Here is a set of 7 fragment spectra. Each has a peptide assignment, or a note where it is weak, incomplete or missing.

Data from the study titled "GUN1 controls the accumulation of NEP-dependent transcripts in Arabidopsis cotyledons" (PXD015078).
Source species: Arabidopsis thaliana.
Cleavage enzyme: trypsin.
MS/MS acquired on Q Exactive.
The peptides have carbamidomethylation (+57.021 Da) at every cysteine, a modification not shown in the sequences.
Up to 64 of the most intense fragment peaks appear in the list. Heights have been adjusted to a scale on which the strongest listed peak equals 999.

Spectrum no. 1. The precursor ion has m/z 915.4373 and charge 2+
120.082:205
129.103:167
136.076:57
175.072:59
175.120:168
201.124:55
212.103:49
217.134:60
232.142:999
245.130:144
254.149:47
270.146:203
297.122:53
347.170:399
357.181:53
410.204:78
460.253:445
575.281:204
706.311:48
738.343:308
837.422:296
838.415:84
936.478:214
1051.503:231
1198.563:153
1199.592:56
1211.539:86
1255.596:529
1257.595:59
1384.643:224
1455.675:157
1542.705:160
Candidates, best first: unknown

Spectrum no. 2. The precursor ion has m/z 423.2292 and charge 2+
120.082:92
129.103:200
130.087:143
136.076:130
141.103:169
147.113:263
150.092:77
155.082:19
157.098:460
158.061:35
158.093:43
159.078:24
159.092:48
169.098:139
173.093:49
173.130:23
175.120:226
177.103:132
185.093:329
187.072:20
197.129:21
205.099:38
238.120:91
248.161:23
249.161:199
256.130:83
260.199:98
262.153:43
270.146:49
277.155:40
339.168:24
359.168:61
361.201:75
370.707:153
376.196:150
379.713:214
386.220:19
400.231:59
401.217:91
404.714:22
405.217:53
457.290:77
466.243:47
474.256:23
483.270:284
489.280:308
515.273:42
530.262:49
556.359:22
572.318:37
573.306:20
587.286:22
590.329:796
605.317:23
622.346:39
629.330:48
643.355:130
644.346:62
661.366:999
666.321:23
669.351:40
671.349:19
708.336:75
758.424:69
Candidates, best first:
  SAPTGEKR (confidence 60%)
  PSAARESK (confidence 10%)
Different peptides fit this precursor.
Ion assignments (first sequence):
y5 590.329
y4 489.280
y1 175.120
y7++ 379.713
y7-H2O++ 370.707
b3-H2O 238.120
b3 256.130
y7 758.424
APT internal 270.146
y1-NH3 158.093
y5-H2O 572.318
b2 159.078
b4-H2O 339.168
y5-NH3 573.306
b7 671.349

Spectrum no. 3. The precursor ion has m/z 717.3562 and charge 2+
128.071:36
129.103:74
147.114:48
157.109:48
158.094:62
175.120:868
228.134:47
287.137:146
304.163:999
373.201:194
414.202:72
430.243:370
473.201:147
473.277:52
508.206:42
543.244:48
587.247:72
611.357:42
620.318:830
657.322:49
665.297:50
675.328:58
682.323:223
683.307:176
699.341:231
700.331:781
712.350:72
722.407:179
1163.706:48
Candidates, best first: unknown

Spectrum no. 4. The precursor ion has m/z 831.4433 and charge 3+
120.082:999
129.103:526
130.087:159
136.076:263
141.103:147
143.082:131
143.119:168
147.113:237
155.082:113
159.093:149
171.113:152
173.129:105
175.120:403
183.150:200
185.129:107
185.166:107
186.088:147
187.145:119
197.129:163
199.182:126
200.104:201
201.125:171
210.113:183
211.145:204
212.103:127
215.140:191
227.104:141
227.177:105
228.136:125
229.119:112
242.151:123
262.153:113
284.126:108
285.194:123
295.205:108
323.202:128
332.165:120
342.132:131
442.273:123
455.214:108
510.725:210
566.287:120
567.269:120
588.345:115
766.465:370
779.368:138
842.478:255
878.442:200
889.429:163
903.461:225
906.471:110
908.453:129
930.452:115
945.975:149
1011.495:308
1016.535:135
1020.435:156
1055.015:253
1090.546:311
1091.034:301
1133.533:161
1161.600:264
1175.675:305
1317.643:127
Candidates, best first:
  SCFM[+15.9949]RPPGAILAPGETIIATVFK (confidence 60%)
Ion assignments:
F immonium 120.082
y1-H2O 129.103
y11 1175.675
y1 147.113
b9++ 510.725
y3++ 197.129
b10 1133.533
y1-NH3 130.087
b9 1020.435
b12 1317.643
GAI internal 242.151
b10++ 567.269
y11++ 588.345
PGE internal 284.126

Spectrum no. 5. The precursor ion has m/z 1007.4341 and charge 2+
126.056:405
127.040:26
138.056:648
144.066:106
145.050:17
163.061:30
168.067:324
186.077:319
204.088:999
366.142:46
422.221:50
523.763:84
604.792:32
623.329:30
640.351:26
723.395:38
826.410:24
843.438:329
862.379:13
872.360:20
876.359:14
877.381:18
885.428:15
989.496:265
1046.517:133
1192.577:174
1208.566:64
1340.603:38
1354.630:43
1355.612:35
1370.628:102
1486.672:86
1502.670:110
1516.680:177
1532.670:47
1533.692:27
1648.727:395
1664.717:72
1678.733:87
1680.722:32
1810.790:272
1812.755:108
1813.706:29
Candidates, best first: unassigned

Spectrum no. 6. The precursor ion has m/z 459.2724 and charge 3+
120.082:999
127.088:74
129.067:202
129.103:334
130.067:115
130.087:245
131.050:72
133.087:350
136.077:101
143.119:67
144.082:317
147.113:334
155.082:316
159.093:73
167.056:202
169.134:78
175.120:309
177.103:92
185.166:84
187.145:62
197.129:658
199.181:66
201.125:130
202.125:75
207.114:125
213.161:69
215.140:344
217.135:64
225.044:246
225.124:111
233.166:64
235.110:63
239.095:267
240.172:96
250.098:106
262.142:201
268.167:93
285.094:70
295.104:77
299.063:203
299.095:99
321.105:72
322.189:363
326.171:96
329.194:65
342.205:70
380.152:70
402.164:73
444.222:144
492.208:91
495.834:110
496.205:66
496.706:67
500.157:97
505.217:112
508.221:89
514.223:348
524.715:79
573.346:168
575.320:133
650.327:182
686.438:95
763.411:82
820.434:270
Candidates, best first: no confident match

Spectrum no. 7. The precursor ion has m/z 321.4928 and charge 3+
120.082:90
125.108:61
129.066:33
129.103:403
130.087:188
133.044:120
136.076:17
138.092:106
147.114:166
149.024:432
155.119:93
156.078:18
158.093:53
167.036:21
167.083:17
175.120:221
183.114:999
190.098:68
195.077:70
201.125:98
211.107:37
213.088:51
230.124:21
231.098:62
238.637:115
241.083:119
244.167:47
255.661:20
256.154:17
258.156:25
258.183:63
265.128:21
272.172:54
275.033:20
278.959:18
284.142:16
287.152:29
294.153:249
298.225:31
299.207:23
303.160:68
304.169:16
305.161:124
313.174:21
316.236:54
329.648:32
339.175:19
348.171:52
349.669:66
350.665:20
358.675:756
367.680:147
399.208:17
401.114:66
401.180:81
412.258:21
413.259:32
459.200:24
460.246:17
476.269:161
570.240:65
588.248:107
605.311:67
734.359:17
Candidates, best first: unknown